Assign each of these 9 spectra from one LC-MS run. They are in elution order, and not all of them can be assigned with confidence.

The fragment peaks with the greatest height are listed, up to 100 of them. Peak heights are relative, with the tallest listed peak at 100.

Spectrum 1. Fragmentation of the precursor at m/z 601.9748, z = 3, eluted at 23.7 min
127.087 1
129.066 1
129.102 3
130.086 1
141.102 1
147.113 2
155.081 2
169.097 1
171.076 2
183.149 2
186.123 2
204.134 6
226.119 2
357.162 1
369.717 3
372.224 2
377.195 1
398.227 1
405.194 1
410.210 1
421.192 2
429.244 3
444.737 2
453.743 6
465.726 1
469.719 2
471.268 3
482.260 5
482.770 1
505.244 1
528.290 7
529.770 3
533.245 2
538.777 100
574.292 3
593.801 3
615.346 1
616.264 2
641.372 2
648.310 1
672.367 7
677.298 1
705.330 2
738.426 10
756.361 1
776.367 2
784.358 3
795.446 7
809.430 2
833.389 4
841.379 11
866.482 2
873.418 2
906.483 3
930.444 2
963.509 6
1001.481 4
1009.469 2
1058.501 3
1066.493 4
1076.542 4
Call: DRGETGPAGPAGPIGPAGAR, very strong, 99%
Species: Rattus norvegicus; Neutral mass: 1802.903 Da; Cleavage: one end was not made by the enzyme
Matched peaks: GPA internal = 226.119; b7²⁺ = 357.162; y8²⁺ = 369.717; y9²⁺ = 398.227; b9²⁺ = 421.192; b10²⁺ = 469.719; y5 = 471.268; b11²⁺ = 505.244; y6 = 528.290; b6 = 616.264; y7 = 641.372; y8 = 738.426; a8 = 756.361; b8 = 784.358; y9 = 795.446; b9 = 841.379; y10 = 866.482; b11 = 1009.469; b12 = 1066.493

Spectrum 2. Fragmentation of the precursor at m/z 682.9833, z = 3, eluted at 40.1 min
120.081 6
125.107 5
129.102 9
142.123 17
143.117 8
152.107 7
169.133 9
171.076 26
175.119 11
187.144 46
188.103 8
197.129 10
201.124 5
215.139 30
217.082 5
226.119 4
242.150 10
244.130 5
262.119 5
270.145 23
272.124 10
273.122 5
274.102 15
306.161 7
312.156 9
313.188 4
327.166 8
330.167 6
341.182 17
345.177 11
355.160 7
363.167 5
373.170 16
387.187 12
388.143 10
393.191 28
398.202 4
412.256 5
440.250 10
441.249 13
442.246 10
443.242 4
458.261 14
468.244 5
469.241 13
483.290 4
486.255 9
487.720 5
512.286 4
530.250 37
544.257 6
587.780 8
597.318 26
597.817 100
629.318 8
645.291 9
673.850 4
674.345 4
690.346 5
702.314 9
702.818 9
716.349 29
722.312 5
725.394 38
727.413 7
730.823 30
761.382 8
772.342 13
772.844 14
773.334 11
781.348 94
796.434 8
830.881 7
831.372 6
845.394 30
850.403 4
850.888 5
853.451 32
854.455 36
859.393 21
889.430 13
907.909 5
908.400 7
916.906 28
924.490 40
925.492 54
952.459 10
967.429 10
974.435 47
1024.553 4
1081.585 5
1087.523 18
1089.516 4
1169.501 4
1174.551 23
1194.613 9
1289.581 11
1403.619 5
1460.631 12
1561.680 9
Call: LTDGVTGNDSLEESVHSMR, very strong, 99%
Species: Rattus norvegicus; Neutral mass: 2045.928 Da; Cleavage: one end was not made by the enzyme
Matched peaks: y1 = 175.119; a2 = 187.144; b2-H2O = 197.129; VT internal = 201.124; b2 = 215.139; TD internal = 217.082; DGV internal = 272.124; TGN internal = 273.122; TDG internal = 274.102; y2 = 306.161; b3-H2O = 312.156; b3 = 330.167; TDGV internal = 373.170; b4 = 387.187; TGND internal = 388.143; y3 = 393.191; a5 = 458.261; b5-H2O = 468.244; b5 = 486.255; y8²⁺ = 487.720; y4 = 530.250; y10²⁺ = 587.780; y5 = 629.318; y11²⁺ = 645.291; y12²⁺ = 702.314; y12²⁺ M+1 = 702.818; y6 = 716.349; y13-NH3²⁺ = 722.312; y13²⁺ = 730.823; y14-H2O²⁺ = 772.342; y14-H2O²⁺ M+1 = 772.844; y14²⁺ = 781.348; y15²⁺ = 830.881; y7 = 845.394; y16²⁺ = 859.393; y17-H2O²⁺ = 907.909; y17-NH3²⁺ = 908.400; y17²⁺ = 916.906; y18²⁺ = 967.429; y8 = 974.435; y9 = 1087.523; y10 = 1174.551; y11 = 1289.581; y12 = 1403.619; y13 = 1460.631; y14 = 1561.680

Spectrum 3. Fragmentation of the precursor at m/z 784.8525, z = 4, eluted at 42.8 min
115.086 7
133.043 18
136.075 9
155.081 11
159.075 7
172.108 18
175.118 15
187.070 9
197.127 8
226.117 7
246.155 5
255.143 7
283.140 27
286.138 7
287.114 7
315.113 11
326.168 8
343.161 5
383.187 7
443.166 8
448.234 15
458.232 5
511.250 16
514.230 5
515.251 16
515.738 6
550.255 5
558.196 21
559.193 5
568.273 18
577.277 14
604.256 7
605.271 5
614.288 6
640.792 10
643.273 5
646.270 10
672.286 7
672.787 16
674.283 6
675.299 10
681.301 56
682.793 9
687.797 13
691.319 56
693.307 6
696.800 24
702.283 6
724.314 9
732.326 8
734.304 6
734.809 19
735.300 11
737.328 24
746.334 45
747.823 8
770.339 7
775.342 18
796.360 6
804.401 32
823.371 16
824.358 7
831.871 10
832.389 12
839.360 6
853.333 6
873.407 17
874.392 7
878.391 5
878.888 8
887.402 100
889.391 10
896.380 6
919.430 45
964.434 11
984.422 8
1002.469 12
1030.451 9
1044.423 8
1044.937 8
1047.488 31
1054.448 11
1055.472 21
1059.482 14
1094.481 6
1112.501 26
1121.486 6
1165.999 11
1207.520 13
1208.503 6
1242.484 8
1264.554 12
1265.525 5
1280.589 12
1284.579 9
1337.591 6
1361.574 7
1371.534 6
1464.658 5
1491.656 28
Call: AAYC(cam)AC(cam)RPGFHTVPGQPGC(cam)QDINEC(cam)LR via the M+2 peak, very strong, 99%
Species: Rattus norvegicus; Neutral mass: 3135.381 Da (M+2 peak)
Matched peaks: a2 = 115.086; Imm-C(cam) = 133.043; Imm-Y = 136.075; PG internal = 155.081; y1 = 175.118; VP internal = 197.127; QP internal = 226.117; PGQ internal = 283.140; PGC(cam) internal = 315.113; DIN internal = 343.161; y3 = 448.234; y8-NH3²⁺ = 515.738; PGC(cam)QD internal = 558.196; y4 = 577.277; y9²⁺ = 604.256; b11²⁺ = 646.270; y11-H2O²⁺ = 672.286; y11-NH3²⁺ = 672.787; y5-NH3 = 674.283; y11²⁺ = 681.301; b12-H2O²⁺ = 687.797; y5 = 691.319; b12²⁺ = 696.800; b13-H2O²⁺ = 737.328; b13²⁺ = 746.334; y6 = 804.401; b15²⁺ = 823.371; b7 = 853.333; b16-H2O²⁺ = 878.391; b16-NH3²⁺ = 878.888; b16²⁺ = 887.402; b24³⁺ = 896.380; y7 = 919.430; b18²⁺ = 964.434; y8-NH3 = 1030.451; y8 = 1047.488; y18-H2O²⁺ = 1055.472; b21²⁺ = 1165.999; y9 = 1207.520; y10 = 1264.554; y11 = 1361.574; b13 = 1491.656

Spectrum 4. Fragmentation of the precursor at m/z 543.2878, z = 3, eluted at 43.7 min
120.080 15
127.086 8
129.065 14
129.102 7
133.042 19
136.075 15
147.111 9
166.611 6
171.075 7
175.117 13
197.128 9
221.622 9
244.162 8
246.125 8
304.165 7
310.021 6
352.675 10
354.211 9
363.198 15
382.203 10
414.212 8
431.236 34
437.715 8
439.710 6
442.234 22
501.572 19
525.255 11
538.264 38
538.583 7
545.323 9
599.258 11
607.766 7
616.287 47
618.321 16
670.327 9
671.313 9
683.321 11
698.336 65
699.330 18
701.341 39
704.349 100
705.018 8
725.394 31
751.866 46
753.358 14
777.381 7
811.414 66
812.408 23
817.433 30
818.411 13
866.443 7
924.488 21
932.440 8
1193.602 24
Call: KPEDEVLIC(cam)IQQR, very strong, 99%
Species: Rattus norvegicus; Neutral mass: 1626.842 Da
Matched peaks: Imm-C(cam) = 133.042; y1 = 175.117; y5²⁺ = 352.675; y3-NH3 = 414.212; y3 = 431.236; b5 = 599.258; PEDEVL internal = 683.321; b6 = 698.336; y5 = 704.349; b7 = 811.414; y6 = 817.433; b8 = 924.488

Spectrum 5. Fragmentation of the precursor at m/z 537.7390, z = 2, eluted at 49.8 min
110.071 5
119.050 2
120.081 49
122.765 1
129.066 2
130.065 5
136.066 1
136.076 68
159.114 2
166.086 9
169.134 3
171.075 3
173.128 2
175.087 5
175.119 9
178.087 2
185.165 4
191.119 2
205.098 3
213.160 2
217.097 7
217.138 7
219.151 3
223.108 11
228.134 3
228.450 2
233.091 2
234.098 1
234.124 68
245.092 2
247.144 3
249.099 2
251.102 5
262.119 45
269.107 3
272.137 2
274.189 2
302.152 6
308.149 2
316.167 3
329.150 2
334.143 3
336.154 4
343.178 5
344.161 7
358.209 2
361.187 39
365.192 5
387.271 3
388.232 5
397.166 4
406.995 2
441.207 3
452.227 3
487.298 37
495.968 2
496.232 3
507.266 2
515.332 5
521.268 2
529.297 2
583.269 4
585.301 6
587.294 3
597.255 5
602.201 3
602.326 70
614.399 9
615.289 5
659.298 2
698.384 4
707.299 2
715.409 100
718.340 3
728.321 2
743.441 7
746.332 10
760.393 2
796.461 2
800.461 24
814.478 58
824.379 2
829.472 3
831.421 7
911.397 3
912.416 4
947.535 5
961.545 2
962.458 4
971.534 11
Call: YSVQHMYF, moderate, 65%
Neutral mass: 1073.463 Da
Matched peaks: Imm-H = 110.071; Imm-F = 120.081; Imm-Y = 136.076; y1 = 166.086; a2 = 223.108; b2-H2O = 233.091; b2 = 251.102; b5²⁺ = 308.149; y2 = 329.150; VQH internal = 365.192; QHM internal = 397.166; SVQH internal = 452.227; VQHM internal = 496.232; a5 = 587.294; y4 = 597.255; b5 = 615.289; a6 = 718.340; b6-H2O = 728.321; b6 = 746.332; y6 = 824.379; y7 = 911.397

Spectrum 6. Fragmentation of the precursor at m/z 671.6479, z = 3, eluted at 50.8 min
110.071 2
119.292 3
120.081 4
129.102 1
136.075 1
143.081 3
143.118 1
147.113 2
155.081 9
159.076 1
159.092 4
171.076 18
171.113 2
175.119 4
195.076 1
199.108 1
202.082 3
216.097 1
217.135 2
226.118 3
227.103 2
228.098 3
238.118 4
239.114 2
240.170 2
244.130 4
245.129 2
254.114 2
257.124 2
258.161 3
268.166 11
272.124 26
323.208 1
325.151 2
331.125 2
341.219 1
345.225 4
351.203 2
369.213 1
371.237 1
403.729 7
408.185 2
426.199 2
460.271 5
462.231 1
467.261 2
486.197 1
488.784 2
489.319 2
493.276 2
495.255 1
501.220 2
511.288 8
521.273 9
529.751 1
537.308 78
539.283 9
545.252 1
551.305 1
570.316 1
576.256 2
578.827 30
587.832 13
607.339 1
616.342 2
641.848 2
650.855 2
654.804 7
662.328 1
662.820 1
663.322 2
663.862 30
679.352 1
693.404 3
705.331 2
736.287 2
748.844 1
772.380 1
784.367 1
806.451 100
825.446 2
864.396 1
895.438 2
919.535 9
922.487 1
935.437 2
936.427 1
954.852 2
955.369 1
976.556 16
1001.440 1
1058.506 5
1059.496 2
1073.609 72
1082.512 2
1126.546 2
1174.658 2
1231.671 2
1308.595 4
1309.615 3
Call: GGSMLASTPEFYQVC(cam)HTK, moderate, 75%
Neutral mass: 2011.922 Da
Matched peaks: Imm-H = 110.071; Imm-F = 120.081; y1-H2O = 129.102; Imm-Y = 136.075; y1 = 147.113; b3 = 202.082; y4 = 545.252; y10²⁺ = 654.804; b8 = 705.331; y12²⁺ = 748.844; y6 = 772.380; y13²⁺ = 784.367; y7 = 935.437; y8 = 1082.512; y10 = 1308.595

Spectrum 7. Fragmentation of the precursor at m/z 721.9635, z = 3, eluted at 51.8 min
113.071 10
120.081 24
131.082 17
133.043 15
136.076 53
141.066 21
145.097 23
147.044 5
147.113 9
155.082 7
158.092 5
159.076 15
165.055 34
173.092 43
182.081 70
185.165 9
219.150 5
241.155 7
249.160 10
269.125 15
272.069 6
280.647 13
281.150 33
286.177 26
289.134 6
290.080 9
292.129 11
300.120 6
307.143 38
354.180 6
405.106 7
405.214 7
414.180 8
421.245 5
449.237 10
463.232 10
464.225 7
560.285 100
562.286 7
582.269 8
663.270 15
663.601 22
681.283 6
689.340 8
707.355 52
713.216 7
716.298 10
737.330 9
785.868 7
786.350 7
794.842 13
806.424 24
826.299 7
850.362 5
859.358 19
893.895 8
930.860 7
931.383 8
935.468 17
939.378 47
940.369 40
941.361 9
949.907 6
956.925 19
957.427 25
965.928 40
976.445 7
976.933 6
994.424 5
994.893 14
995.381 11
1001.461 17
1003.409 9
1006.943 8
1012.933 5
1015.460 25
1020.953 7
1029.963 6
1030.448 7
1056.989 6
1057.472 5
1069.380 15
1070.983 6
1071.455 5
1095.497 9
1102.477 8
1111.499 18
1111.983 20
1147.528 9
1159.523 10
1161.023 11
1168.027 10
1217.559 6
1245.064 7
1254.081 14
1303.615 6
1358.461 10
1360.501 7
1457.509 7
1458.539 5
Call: GTQC(cam)EDINEC(cam)EVFPGVC(cam)K plus a sodium ion in place of a proton (+21.982 Da), site not determined, strong, 90%
Species: Rattus norvegicus; Neutral mass: 2162.869 Da
Matched peaks: Imm-F = 120.081; a2 = 131.082; Imm-C(cam) = 133.043; b2-H2O = 141.066; y1 = 147.113; b2 = 159.076; b3-H2O = 269.125; y5²⁺ = 280.647; y2-H2O = 289.134; y2 = 307.143; y6²⁺ = 354.180; C(cam)ED internal = 405.106; PGVC(cam) internal = 414.180; y4 = 463.232; y5 = 560.285; y6 = 707.355; y12²⁺ = 737.330; y13²⁺ = 794.842; y7 = 806.424; y14-H2O²⁺ = 850.362; y14²⁺ = 859.358; y15-NH3²⁺ = 930.860; y8 = 935.468; y15²⁺ = 939.378; y16-NH3²⁺ = 994.893; y16²⁺ = 1003.409; b9 = 1069.380; y9 = 1095.497; b11 = 1358.461

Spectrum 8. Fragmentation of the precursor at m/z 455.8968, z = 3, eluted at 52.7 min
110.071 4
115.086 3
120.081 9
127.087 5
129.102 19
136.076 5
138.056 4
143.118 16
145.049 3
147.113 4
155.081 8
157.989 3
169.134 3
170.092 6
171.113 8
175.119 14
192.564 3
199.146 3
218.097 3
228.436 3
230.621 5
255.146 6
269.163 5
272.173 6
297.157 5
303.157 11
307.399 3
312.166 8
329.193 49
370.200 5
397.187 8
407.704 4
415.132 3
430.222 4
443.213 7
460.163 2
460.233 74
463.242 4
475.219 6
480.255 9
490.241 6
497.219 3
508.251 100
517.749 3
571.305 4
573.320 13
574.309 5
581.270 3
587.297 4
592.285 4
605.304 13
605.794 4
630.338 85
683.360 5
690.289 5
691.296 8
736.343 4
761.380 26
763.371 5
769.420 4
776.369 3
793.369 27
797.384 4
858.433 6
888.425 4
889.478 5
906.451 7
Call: GVS(-h2o)AGPGPMGLMGPR, moderate, 80%
Neutral mass: 1364.669 Da
Matched peaks: GP-CO internal = 127.087; a2 = 129.102; GL-CO internal = 143.118; GP internal = 155.081; GL internal = 171.113; y1 = 175.119; y4²⁺ = 230.621; y2-NH3 = 255.146; a4 = 269.163; y2 = 272.173; b4 = 297.157; y3-NH3 = 312.166; y3 = 329.193; y4-NH3 = 443.213; y4 = 460.233; a7 = 480.255; b7-H2O = 490.241; b7 = 508.251; y5 = 573.320; b8-H2O = 587.297; b8 = 605.304; y6 = 630.338; b9 = 736.343; y7 = 761.380; b10 = 793.369; y8 = 858.433; b11 = 906.451

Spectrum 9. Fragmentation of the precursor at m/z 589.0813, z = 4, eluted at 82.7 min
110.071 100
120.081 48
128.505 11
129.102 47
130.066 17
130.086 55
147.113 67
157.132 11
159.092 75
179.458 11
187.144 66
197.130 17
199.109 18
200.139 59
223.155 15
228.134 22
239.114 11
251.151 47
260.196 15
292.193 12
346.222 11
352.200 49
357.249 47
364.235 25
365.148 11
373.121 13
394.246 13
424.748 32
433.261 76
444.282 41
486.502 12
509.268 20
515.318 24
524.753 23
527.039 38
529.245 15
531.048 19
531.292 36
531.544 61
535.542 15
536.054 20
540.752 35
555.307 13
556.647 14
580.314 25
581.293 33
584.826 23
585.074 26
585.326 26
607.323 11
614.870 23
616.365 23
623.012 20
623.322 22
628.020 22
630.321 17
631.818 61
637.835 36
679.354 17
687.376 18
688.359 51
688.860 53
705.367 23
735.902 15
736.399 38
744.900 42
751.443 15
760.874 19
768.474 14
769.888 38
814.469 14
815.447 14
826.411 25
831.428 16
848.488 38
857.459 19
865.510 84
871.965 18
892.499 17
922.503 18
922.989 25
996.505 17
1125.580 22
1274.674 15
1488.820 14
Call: TLHTTASNWLHLIPQT(-h2o)LSPLK, strong, 85%
Species: Rattus norvegicus; Neutral mass: 2352.296 Da
Matched peaks: Imm-H = 110.071; y1-H2O = 129.102; y1-NH3 = 130.086; y1 = 147.113; Imm-W = 159.092; a2 = 187.144; b2-H2O = 197.130; LH-CO internal = 223.155; HT internal = 239.114; LH internal = 251.151; y2 = 260.196; b3 = 352.200; y3 = 357.249; LHL internal = 364.235; y8-NH3²⁺ = 424.748; y8²⁺ = 433.261; y4 = 444.282; precursor-NH3⁴⁺ = 584.826; precursor-NH3⁴⁺ M+1 = 585.074; precursor-NH3⁴⁺ M+2 = 585.326; b6-H2O = 607.323; y11²⁺ = 614.870; b11²⁺ = 631.818; b12-H2O²⁺ = 679.354; b12²⁺ = 688.359; b12²⁺ M+1 = 688.860; b13-H2O²⁺ = 735.902; b20³⁺ = 736.399; b13²⁺ = 744.900; y7-NH3 = 751.443; y7 = 768.474; b8 = 826.411; y8-NH3 = 848.488; b15²⁺ = 857.459; y8 = 865.510; b10 = 1125.580; b13 = 1488.820

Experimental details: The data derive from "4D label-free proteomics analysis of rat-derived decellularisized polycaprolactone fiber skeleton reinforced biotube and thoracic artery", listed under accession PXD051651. This one is from Rattus norvegicus. Sample details: material: decellularized polycaprolactone fiber reinforced biotube. Protein digestion was performed with trypsin. Tandem mass spectra were obtained on Orbitrap Fusion by means of HCD fragmentation.